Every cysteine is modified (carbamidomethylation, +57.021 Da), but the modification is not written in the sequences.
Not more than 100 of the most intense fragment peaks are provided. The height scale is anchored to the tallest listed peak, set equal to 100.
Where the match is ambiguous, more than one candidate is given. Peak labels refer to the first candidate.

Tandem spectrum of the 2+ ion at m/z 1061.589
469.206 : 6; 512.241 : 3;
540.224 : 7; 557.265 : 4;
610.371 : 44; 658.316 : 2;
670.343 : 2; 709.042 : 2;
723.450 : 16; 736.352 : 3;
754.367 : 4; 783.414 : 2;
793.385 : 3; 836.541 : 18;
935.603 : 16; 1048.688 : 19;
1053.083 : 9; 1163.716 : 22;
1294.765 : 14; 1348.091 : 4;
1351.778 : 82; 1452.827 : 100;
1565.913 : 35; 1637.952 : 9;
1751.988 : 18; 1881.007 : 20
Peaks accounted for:
* 610.371 = y6
* 723.450 = y7
* 836.541 = y8
* 935.603 = y9
* 1048.688 = y10
* 1163.716 = y11
* 1294.765 = y12
* 1351.778 = y13
* 1452.827 = y14
* 1565.913 = y15
* 1751.988 = y17
* 1881.007 = y18
* 557.265 = b5
* 670.343 = b6
* 540.224 = b5-NH3
* 754.367 = b7-NH3
* 1053.083 = precursor-NH3 2+
Proposed peptide: QLEDALTGMDLVIIPAGIPR, 99%
Mods: none | Monoisotopic mass: 2121.1504 Da | Backbone bonds with an ion: 12 of 19 | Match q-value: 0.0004 | Observed mass: 2121.163 Da

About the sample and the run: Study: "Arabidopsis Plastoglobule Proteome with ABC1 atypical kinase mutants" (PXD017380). Organism of origin: Arabidopsis thaliana. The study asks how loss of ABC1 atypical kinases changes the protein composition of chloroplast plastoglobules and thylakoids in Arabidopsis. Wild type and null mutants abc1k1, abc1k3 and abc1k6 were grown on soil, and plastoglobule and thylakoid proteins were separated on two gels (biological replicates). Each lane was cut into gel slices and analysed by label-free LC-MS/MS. Sample conditions: strain: Col-0; time: 2.5 weeks growth; medium: soil, 16 hour photoperiod. Digestion protease: trypsin. Run on Q Exactive.